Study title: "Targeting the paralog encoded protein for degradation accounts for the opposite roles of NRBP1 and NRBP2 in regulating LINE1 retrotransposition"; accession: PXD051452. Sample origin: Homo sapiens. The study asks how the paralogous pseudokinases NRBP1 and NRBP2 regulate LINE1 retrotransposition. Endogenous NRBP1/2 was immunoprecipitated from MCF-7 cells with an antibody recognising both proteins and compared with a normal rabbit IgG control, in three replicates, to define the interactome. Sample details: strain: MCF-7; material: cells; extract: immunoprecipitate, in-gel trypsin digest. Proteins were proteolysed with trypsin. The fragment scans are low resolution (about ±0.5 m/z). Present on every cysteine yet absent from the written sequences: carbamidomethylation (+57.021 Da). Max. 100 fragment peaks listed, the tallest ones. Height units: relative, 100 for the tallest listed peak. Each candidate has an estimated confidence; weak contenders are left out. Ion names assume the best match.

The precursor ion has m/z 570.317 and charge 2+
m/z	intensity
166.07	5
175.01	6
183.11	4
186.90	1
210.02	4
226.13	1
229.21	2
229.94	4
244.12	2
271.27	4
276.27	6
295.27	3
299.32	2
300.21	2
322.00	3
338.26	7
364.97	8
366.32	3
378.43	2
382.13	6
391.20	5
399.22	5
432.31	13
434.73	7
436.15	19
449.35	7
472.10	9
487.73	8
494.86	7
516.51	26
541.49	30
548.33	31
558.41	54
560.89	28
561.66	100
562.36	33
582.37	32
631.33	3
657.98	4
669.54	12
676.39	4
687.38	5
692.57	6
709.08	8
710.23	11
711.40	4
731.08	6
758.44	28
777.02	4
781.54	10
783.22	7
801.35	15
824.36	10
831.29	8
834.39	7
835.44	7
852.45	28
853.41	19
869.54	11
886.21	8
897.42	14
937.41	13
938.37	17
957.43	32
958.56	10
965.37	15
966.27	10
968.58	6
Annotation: y1 +R at 175.01; y5 at 558.41; y6 +E at 687.38; y7 +A at 758.44; y9 +AQ at 957.43; b1 +(+26)-R at 183.11; b3 +AQ at 382.13; b5 +AE at 582.37; b6 +Q at 710.23; b7 +A at 781.54; b8 +A at 852.45; b9 +L at 965.37; y8-17 at 869.54; b4-17 at 436.15; b8-18 at 834.39; a2 at 226.13; precursor-18^2 at 561.66; b6 isotope at 711.40; b8 isotope at 853.41; y9 isotope at 958.56; b9 isotope at 966.27
Leading candidate: (+26)-RAQAEQAALR
Estimated probability: 90%
Calculated mass: 1138.6207 Da
Cleavages seen: 8 of 9
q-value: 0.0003
Measured neutral mass: 1138.619 Da
Order taken from the database: A2-Q3